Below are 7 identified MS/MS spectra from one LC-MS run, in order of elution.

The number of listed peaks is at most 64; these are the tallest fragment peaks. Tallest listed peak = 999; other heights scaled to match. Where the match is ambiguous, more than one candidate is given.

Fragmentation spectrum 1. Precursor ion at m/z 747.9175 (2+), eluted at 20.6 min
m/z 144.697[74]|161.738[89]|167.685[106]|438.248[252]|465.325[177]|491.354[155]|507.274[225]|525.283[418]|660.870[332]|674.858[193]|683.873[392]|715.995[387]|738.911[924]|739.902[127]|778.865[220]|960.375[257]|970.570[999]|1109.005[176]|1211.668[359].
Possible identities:
#1 RHHVVLLDSPGHK (90%)
Calculated mass: 1493.8215 Da
Explained intensity: 63%
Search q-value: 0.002
Order not shown by the fragments: R1-D8, P10-G11
Fragment ions:
mz,ion
970.570,b8
738.911,prec-H2O++
525.283,y5
1211.668,b11
660.870,y12-H2O++
438.248,y4
507.274,y5-H2O
674.858,b12++

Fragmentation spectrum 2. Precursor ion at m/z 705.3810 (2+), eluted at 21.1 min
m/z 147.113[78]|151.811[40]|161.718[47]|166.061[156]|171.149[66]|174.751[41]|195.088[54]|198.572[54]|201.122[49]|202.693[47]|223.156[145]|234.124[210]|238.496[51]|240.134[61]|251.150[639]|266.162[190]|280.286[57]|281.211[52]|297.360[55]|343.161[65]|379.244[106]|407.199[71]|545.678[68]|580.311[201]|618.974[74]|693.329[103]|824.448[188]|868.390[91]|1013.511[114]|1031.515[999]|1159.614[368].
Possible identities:
#1 LHKPINNSVMEK (90%)
Calculated mass: 1408.7497 Da
Explained intensity: 64%
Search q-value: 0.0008
Order not shown by the fragments: L1-H2, P4-V9, M10-E11
Fragment ions:
mz,ion
1031.515,y9
251.150,b2
1159.614,y10
580.311,y10++
266.162,internal HK
223.156,a2
1013.511,y9-H2O
379.244,b3
147.113,y1
407.199,y3

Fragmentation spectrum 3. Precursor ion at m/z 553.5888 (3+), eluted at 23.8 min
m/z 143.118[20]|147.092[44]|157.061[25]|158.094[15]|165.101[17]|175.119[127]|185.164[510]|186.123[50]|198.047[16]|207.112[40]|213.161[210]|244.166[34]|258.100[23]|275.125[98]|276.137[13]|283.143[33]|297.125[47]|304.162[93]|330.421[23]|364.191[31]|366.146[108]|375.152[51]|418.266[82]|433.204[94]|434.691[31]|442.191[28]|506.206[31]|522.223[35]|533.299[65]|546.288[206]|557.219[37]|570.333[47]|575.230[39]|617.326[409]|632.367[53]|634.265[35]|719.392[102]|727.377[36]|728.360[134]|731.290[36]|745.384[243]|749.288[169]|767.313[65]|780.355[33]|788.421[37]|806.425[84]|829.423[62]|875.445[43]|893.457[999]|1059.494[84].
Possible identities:
#1 HHSGSSSSFQALEER (99%)
Calculated mass: 1657.7445 Da
Explained intensity: 35%
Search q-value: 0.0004
Order not shown by the fragments: S3-S5
Fragment ions:
mz,ion
617.326,y5
745.384,y6
546.288,y4
728.360,y6-NH3
175.119,y1
275.125,b2
433.204,y3
304.162,y2
767.313,b8
375.152,b8-H2O++
297.125,b6++
575.230,b6-H2O
727.377,y6-H2O
506.206,b5
364.191,y6-H2O++
158.094,y1-NH3
Probably mixed in: LVSSSVDGTIK/2 at m/z 553.31, with b2 213.161, y4 418.266, y7 719.392, y8 806.425, y9 893.457

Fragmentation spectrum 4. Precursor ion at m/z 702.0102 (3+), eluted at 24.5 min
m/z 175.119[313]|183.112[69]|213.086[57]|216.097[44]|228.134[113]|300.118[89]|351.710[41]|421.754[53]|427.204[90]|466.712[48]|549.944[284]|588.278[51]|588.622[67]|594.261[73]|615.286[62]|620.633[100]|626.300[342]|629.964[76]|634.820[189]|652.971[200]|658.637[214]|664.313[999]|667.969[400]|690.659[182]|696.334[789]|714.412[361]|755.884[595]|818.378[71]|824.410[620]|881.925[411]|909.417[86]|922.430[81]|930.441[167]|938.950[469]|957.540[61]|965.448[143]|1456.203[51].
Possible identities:
#1 INNDHLENVTLREEHDR (90%)
Calculated mass: 2103.0093 Da
Explained intensity: 67%
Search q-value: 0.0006
Order not shown by the fragments: L6-E7, N8-E14, H15-D16
Fragment ions:
mz,ion
664.313,y16+++
696.334,prec-NH3+++
824.410,y13++
755.884,y12++
938.950,y15++
881.925,y14++
626.300,y10-NH3++
175.119,y1
634.820,y10++
930.441,y15-NH3++
965.448,b16++
228.134,b2
427.204,y3
594.261,b5
818.378,b7-H2O
466.712,b8-H2O++

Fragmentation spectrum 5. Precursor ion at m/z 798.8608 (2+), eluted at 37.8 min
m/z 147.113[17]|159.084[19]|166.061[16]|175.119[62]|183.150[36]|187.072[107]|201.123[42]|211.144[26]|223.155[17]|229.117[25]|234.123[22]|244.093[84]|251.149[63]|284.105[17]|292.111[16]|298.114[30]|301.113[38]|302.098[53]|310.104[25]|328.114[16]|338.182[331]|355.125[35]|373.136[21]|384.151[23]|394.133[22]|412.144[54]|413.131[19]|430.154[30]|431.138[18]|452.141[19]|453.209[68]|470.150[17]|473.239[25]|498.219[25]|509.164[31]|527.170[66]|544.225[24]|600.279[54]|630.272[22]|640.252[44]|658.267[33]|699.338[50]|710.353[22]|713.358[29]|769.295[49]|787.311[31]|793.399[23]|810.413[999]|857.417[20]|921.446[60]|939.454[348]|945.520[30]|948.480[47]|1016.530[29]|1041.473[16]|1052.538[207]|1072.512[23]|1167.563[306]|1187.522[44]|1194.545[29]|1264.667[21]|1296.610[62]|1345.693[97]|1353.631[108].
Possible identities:
#1 GGEGEDLEPLFDYR (99%)
Calculated mass: 1595.7104 Da
Explained intensity: 79%
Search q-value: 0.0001
Order not shown by the fragments: G1-E3
Fragment ions:
mz,ion
810.413,y6
939.454,y7
338.182,y2
1167.563,y9
1052.538,y8
1353.631,y11
187.072,internal GE
244.093,b3
453.209,y3
527.170,b6-H2O
175.119,y1
1296.610,y10
921.446,y7-H2O
600.279,y4
412.144,b5-H2O
302.098,internal GED
769.295,b8-H2O
640.252,b7-H2O
201.123,internal DL-CO
301.113,b4
183.150,internal PL-CO
658.267,b7
787.311,b8
430.154,b5
713.358,y5
211.144,internal PL
473.239,internal PLFD
229.117,internal DL
630.272,a7
373.136,internal GEGE
431.138,internal EGED

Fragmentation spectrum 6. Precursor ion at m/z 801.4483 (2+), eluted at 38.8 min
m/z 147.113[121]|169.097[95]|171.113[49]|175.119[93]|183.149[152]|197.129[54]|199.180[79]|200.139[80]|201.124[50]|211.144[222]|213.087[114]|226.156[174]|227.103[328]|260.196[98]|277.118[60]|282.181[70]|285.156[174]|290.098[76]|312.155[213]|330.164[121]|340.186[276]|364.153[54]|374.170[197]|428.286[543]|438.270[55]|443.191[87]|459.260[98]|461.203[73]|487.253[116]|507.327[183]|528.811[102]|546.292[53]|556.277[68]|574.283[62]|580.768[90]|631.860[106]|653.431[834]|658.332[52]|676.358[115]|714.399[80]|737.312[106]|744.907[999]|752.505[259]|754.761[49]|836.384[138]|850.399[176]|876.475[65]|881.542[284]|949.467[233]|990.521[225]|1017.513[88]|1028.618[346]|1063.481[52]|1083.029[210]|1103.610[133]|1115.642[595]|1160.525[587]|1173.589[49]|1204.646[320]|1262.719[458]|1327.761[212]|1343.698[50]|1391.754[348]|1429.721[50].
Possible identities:
#1 LPEFSFEVPKPAIK (99%)
Calculated mass: 1600.8865 Da
Explained intensity: 67%
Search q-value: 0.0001
Order not shown by the fragments: P9-K10, P11-A12
Fragment ions:
mz,ion
744.907,y13++
653.431,y6
1115.642,y10
428.286,y4
1262.719,y11
1391.754,y12
1028.618,y9
227.103,internal PE
881.542,y8
340.186,b3
752.505,y7
949.467,b8
211.144,b2
374.170,internal PEF
507.327,internal PKPAI
850.399,b7
226.156,internal PK
183.149,a2
147.113,y1
487.253,b4
631.860,y11++
737.312,internal PEFSFE
459.260,a4
260.196,y2
169.097,internal PA
461.203,internal PEFS
282.181,internal PAI
556.277,b5-H2O
574.283,b5
277.118,internal EF
197.129,internal VP
546.292,a5

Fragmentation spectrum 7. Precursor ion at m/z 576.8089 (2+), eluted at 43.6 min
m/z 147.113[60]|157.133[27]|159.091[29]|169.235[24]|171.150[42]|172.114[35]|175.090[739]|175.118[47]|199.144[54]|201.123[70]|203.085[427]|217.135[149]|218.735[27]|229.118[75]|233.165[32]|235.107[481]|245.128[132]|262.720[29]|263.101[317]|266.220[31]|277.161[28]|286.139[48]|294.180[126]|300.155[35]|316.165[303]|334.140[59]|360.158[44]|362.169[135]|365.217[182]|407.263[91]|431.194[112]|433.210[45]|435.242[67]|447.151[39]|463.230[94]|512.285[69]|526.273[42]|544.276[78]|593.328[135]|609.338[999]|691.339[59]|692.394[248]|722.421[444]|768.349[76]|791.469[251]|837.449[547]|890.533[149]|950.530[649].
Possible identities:
#1 AMLDIPFAFK (99%)
Calculated mass: 1151.6049 Da
Explained intensity: 67%
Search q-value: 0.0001
Order not shown by the fragments: A1-M2
Fragment ions:
mz,ion
609.338,y5
175.090,a2
950.530,y8
837.449,y7
722.421,y6
203.085,b2
316.165,b3
365.217,y3
217.135,internal ML-CO
245.128,internal ML
294.180,y2
431.194,b4
463.230,internal PFAF
544.276,b5
229.118,internal LD
201.123,internal LD-CO
512.285,y4
147.113,y1
360.158,internal MLD
526.273,b5-H2O

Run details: In terms of species, the sample is from Arabidopsis thaliana. Sample details: strain: PSB-D; material: cell suspension culture. Digest: trypsin. Measured on Q Exactive.